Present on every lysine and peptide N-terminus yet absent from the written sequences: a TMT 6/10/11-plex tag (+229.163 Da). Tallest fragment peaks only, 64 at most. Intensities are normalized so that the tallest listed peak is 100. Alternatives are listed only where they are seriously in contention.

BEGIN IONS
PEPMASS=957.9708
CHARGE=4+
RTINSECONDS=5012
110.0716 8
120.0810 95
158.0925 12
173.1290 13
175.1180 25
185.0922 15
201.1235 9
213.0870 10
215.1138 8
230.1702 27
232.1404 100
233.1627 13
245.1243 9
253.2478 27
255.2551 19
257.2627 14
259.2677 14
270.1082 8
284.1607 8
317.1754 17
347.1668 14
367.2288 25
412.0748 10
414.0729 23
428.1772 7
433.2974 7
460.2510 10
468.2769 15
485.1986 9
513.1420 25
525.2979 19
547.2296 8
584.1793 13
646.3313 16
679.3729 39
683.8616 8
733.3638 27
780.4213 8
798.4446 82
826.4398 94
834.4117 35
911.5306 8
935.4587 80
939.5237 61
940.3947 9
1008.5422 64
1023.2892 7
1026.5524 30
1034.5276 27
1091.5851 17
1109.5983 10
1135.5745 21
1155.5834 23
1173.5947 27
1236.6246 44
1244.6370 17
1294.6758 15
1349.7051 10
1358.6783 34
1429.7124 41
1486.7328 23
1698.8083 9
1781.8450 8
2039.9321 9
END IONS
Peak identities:
175.1180  y1
232.1404  y2
347.1668  y3
460.2510  y4
646.3313  y5
733.3638  y6
834.4117  y7
935.4587  y8
1034.5276  y9
1135.5745  y10
1236.6246  y11
1349.7051  y12
367.2288  b1
468.2769  b2
525.2979  b3
679.3729  b5
826.4398  b6
939.5237  b7
1026.5524  b8
1173.5947  b9
1244.6370  b10
1358.6783  b11
1429.7124  b12
1486.7328  b13
1698.8083  b15
158.0925  y1-NH3
215.1138  y2-NH3
1008.5422  b8-H2O
1109.5983  b9-CH4SO
1155.5834  b9-H2O
1294.6758  b11-CH4SO
1781.8450  b16-H2O
2039.9321  b19-H2O
798.4446  a6
911.5306  a7
173.1290  int LS-CO
185.0922  int PD-CO
201.1235  int LS
213.0870  int PD
270.1082  int GPD
428.1772  int PDTN
485.1986  int PDTNG
110.0716  H immonium
120.0810  F immonium
230.1702  cleaved tag
ID: HTGPGFLSM(+15.99)ANAGPDTNGSQFFITTVTTSWLDGR
Confidence: 99%
Mods: oxidation on M9 | Elemental formula: C166[13C]4H255N44[15N]O54S | Mass error: +3.3 ppm | Bond coverage: 25 of 33 | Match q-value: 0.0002 | Source protein: Peptidyl-prolyl cis-trans isomerase (KIW84_054515, A0A9D4WVJ0) | Residues: 153-186

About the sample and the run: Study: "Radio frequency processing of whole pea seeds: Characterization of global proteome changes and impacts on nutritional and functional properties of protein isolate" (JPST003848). organism=Lathyrus oleraceus subsp. oleraceus. Yellow pea seeds were treated with radio frequency processing and the protein isolate was analysed by TMT-labelled global proteomics. Runs are fractions of two TMT plexes; the mixed conditions are labelled within each run. Sample conditions: material: seed protein isolate. For digestion, trypsin was used. The experiment used Q Exactive as its mass spectrometer.